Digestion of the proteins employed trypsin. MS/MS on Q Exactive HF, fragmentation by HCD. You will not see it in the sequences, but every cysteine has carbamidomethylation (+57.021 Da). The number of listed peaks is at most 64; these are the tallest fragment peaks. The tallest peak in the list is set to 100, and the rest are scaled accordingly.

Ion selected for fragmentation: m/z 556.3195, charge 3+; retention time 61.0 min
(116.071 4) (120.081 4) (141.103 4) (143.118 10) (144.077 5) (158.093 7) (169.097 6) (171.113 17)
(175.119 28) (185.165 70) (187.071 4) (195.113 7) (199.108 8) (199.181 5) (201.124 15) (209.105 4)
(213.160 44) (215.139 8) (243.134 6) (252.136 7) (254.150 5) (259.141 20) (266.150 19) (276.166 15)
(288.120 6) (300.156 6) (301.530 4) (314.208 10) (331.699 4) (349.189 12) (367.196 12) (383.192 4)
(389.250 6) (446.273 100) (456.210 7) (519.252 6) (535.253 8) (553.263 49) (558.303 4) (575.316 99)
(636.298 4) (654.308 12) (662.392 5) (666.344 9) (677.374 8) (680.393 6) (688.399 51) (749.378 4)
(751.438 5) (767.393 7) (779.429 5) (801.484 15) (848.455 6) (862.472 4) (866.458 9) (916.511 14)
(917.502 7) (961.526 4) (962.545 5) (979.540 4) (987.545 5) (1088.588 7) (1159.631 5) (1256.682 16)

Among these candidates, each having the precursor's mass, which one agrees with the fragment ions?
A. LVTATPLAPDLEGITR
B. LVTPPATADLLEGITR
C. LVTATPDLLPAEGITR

The answer is B.

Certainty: almost certain, 99%
Matched peaks:
* 141.103 = internal-PA-CO
* 143.118 = internal-GI-CO
* 158.093 = y1-NH3
* 169.097 = internal-PA
* 171.113 = internal-GI
* 175.119 = y1
* 185.165 = a2
* 187.071 = internal-AD
* 195.113 = internal-PP
* 199.108 = internal-TP
* 201.124 = internal-VT
* 213.160 = b2
* 215.139 = internal-IT
* 243.134 = internal-LE
* 259.141 = y2-NH3
* 266.150 = internal-PPA
* 276.166 = y2
* 288.120 = internal-TAD
* 300.156 = internal-ADL
* 314.208 = b3
* 367.196 = internal-TPPA
* 389.250 = y3
* 446.273 = y4
* 456.210 = internal-PATAD
* 553.263 = internal-PPATAD
* 575.316 = y5
* 662.392 = b7-H2O
* 677.374 = y13^2
* 680.393 = b7
* 688.399 = y6
* 751.438 = b8
* 801.484 = y7
* 848.455 = b9-H2O
* 866.458 = b9
* 916.511 = y8
* 961.526 = b10-H2O
* 979.540 = b10
* 987.545 = y9
* 1088.588 = y10
* 1159.631 = y11
* 1256.682 = y12